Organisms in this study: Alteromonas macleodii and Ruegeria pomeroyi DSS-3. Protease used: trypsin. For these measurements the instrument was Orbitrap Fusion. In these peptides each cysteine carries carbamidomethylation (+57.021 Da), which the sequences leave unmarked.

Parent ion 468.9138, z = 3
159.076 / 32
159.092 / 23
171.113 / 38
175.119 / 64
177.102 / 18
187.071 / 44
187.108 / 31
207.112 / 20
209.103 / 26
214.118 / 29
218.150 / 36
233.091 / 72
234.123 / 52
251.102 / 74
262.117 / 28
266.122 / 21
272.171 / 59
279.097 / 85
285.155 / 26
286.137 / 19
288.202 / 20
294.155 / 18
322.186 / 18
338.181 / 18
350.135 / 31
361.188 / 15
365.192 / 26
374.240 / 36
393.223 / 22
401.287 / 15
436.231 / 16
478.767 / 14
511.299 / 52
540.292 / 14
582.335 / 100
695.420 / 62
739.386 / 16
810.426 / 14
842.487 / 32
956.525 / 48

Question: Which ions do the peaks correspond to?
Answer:
- 218.15: y2
- 374.24: y4
- 511.30: y5
- 582.34: y6
- 695.42: y7
- 842.49: y8
- 956.53: y9
- 478.77: y9^2
- 279.10: b2
- 350.14: b3
- 251.10: a2
- 159.08: int DA-CO
- 171.11: int AV
- 187.07: int DA
- 209.10: int AH
- 214.12: int VN
- 234.12: int NF-CO
- 262.12: int NF
- 266.12: int AHG
- 285.16: int AVN
- 286.14: int DAV
- 294.16: int HGV
- 322.19: int IAH
- 361.19: int VNF
- 365.19: int AHGV

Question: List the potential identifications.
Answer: YDAVNFIAHGVAK (prob. 0.99)